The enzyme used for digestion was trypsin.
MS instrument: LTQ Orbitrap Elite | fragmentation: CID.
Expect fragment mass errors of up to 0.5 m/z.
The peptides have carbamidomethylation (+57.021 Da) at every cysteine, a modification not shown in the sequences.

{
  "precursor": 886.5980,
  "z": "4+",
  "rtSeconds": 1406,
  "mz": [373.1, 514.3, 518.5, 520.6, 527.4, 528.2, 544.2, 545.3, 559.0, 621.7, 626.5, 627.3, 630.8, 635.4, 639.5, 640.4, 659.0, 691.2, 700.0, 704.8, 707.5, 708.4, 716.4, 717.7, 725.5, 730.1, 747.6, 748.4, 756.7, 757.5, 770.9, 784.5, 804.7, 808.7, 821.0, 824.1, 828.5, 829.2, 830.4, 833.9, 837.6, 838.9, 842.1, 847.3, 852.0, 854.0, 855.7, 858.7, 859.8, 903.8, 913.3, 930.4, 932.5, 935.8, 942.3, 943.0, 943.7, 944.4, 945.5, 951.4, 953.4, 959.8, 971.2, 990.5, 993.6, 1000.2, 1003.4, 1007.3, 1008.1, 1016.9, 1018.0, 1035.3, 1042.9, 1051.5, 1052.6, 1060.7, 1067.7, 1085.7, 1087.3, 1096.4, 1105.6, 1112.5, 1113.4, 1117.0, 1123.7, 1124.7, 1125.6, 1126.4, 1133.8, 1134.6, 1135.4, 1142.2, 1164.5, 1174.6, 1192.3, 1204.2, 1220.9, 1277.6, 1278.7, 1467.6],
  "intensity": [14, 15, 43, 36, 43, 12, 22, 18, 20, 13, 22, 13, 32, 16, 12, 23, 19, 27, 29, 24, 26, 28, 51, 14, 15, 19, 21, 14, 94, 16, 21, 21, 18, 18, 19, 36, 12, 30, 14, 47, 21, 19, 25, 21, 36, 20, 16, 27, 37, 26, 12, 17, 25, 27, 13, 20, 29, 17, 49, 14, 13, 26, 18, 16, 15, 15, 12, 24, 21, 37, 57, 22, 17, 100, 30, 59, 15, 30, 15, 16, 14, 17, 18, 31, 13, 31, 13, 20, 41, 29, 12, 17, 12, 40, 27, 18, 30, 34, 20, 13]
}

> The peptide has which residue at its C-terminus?
Arginine, symbol R.

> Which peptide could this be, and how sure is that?
- LRCNGDNDCGDFSDEDDCESEPRPPCRDR, confident

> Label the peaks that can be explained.
837.6 -> y13 2+, 959.8 -> y15 2+ +ED, 1016.9 -> y16 2+ +D, 1060.7 -> y17 2+ +S, 1133.8 -> y18 2+ +F, 544.2 -> b4, 716.4 -> b6 +GD, 945.5 -> b8 +ND, 1105.6 -> b9 +C, 1277.6 -> b11 +GD, 639.5 -> b11 2+, 993.6 -> b17 2+, 527.4 -> y8 2+ or b4-NH3, 756.7 -> y18 3+ or b13 2+, 1278.7 -> b11 13C

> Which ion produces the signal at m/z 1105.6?
At m/z 1105.6 the ion is b9, which denotes the first 9 residues (LRCNGDNDC), charge 1+.